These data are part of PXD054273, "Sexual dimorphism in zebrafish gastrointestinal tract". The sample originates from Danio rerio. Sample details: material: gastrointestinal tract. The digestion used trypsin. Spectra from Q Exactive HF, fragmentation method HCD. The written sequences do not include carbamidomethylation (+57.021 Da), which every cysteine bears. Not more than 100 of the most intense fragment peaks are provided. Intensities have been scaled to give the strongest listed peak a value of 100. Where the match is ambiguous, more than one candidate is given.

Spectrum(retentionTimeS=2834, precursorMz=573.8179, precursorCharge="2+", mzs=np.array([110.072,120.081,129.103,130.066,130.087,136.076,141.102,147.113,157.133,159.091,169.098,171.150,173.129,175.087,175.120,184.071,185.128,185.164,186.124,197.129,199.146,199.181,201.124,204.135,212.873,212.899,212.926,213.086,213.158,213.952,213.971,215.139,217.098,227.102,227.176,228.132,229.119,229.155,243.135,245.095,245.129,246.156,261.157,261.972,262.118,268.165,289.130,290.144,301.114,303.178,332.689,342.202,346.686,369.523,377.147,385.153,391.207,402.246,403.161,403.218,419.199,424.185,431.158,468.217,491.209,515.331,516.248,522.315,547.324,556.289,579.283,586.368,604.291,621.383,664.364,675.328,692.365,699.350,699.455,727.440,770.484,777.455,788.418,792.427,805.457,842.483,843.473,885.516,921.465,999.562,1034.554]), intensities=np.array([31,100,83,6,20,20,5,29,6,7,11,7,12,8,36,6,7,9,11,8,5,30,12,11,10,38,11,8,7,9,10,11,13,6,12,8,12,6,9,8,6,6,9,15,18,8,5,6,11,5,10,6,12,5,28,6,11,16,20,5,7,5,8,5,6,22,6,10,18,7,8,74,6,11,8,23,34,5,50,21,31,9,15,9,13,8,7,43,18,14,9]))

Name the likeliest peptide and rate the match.
FNDALAIVQR, 0.99

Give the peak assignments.
immonium F at 120.081, y5+ at 586.368, y6+ at 699.455, y8+ at 885.516, y1+ at 175.120, y7+ at 770.484, b3+ at 377.147, y4+ at 515.331, b2+ at 262.118, y3+ at 402.246, y9+ at 999.562, internal-NDA at 301.114, b4-NH3+ at 431.158, b2-NH3+ at 245.095, y2+ at 303.178

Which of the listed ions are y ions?
y1, y2, y3, y4, y5, y6, y7, y8 and y9.

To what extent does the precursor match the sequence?
The error is +1.7 ppm, given a calculated m/z of 573.8169.

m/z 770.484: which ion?
Peak m/z 770.484 -> y7+: the last 7 residues (ALAIVQR), charge 1+.

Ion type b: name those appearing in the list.
b2 and b3.